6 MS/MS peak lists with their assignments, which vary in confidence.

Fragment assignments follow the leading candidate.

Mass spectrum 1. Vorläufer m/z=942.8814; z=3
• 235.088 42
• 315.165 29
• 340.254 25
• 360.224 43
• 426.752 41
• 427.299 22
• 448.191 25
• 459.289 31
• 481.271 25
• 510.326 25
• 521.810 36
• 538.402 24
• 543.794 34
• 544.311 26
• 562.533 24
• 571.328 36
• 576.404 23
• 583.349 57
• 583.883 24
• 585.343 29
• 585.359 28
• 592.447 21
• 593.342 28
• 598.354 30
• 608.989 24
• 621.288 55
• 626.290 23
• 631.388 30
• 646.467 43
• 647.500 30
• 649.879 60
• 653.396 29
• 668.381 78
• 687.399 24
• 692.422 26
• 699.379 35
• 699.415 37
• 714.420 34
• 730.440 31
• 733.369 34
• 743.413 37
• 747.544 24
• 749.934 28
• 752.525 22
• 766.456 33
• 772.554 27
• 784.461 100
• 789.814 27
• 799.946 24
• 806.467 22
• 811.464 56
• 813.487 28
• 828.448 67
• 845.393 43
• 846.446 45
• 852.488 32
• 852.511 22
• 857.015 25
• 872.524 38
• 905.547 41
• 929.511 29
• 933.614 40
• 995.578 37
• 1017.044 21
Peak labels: 360.22 is y3 +VNK | 459.29 is y4 +V | 743.41 is b8
Possible identities:
1) AGLVMSAITVIILVLYFTVDTFVVNK (confidence 0.45)
2) KLNMSILINFLDLLDILIRSPGSIK (confidence 0.05)
More than one sequence is compatible with the scan.

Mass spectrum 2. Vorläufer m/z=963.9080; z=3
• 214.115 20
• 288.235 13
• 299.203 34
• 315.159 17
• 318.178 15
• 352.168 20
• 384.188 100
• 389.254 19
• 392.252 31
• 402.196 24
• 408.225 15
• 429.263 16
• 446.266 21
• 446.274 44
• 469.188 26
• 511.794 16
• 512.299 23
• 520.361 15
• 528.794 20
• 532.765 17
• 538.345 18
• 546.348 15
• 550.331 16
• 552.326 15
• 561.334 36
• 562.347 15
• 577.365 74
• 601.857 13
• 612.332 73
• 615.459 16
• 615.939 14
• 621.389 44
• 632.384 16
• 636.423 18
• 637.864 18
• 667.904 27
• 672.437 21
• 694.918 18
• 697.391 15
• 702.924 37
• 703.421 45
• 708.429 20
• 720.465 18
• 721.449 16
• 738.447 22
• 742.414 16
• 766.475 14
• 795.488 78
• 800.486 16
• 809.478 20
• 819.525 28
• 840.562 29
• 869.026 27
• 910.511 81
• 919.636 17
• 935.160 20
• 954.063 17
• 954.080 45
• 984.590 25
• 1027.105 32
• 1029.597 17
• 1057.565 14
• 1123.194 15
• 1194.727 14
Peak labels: 392.25 is y3 +FIL | 577.37 is y5 +GK | 984.59 is y8 +FFL | 214.12 is b2 +NV | 402.20 is b4 +TS | 612.33 is b6 +PL | 384.19 is b4-18 | 318.18 is internal-FIG | 389.25 is internal-KFI | 408.23 is internal-FFL | 446.27 is internal-FLGK | 621.39 is internal-PLPSLL
Possible identities:
1) NVTSPLPSLLVVIAAIFIGFFLGKFIL (confidence 0.60)

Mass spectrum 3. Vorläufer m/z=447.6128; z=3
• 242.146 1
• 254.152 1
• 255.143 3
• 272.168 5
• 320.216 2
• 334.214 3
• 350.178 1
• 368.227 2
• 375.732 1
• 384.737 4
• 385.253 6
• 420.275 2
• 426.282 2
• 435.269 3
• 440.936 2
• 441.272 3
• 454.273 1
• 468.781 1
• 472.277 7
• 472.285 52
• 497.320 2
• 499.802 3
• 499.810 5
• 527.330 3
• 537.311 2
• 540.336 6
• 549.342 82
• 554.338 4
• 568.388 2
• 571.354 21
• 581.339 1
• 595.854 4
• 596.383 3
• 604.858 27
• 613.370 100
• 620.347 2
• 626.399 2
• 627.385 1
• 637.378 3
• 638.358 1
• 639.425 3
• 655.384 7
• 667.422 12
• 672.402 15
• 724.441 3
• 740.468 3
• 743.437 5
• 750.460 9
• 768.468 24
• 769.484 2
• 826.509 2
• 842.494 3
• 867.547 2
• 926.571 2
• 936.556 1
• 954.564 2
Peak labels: nothing assigned
Possible identities: none found

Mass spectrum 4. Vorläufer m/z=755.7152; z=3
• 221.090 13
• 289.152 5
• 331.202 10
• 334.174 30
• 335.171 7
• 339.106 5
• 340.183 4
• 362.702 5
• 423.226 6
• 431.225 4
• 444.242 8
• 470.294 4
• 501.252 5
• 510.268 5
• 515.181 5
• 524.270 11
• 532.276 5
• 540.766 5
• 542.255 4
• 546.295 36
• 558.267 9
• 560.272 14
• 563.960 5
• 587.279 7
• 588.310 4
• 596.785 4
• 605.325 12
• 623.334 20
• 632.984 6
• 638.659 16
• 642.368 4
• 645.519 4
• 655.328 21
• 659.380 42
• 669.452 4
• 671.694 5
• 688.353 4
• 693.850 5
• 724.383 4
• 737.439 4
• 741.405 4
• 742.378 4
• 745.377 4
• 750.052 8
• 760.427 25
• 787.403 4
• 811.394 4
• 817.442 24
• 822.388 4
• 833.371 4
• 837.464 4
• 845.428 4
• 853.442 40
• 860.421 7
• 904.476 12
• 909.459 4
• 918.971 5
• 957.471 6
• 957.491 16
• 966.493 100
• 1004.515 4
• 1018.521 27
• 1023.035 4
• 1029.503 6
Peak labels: 331.20 is y3 +GVR | 546.30 is y5 +TN | 659.38 is y6 +L | 760.43 is y7 +T | 817.44 is y8 +G | 904.48 is y9 +S | 1018.52 is y10 +N | 655.33 is y12^2 +TW[+3.9949] | 853.44 is y16^2 | 966.49 is y18^2 +PE | 1023.04 is y19^2 +L | 221.09 is b2 +GY | 334.17 is b3 +L | 431.23 is b4 +P | 560.27 is b5 +E | 501.25 is y10-17^2 | 909.46 is y17-17^2 | 957.49 is y18-18^2 | 542.26 is b5-18 | 532.28 is a5 | 750.05 is prec-17^3 | 340.18 is internal-LPE | 524.27 is internal-PEPVT | 623.33 is internal-PEPVTV
Possible identities:
1) GYLPEPVTVTW[+3.9949]NSGTLTNGVR (confidence 0.85)
Modified residues: oxidation to kynurenine on W11

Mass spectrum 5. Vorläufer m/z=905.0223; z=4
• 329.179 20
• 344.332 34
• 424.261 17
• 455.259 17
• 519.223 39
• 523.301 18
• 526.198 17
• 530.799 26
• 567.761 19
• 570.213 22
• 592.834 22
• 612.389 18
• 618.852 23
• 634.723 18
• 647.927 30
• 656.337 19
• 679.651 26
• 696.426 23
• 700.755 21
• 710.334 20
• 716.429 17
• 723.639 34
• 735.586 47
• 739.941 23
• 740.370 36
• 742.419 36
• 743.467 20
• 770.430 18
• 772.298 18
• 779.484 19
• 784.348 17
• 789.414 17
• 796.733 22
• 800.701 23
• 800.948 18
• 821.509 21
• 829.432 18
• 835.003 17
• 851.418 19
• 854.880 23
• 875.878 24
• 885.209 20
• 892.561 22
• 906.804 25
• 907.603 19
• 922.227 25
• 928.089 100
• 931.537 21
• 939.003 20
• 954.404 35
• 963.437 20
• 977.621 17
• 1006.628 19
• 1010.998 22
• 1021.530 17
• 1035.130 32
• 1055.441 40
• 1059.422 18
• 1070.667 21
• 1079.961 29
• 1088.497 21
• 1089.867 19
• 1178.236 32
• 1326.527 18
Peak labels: nothing assigned
Possible identities: no peptide assigned

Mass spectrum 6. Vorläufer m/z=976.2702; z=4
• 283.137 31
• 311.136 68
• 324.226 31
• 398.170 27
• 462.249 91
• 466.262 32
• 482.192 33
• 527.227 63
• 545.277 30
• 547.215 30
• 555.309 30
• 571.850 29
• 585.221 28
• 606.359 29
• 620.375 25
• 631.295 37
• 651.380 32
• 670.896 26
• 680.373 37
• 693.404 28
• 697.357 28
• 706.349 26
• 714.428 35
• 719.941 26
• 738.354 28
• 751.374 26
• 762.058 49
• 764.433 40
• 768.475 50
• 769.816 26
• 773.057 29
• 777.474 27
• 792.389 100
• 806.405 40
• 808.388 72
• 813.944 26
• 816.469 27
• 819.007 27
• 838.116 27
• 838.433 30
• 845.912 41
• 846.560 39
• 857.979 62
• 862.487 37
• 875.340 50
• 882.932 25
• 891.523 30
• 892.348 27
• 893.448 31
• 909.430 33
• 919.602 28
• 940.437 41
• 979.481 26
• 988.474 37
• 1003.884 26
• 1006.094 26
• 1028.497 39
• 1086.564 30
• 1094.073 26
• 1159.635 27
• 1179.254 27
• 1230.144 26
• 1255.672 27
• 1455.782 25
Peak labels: nothing assigned
Possible identities: unknown

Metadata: Sample source (organism): Rattus norvegicus. Conditions of this sample: strain: Sprague-Dawley; material: dorsal hippocampus CA1; extract: K27 polyubiquitin immunoprecipitation; sex: female. Protein cleavage by trypsin. The data come from Bruker Daltonics timsTOF series.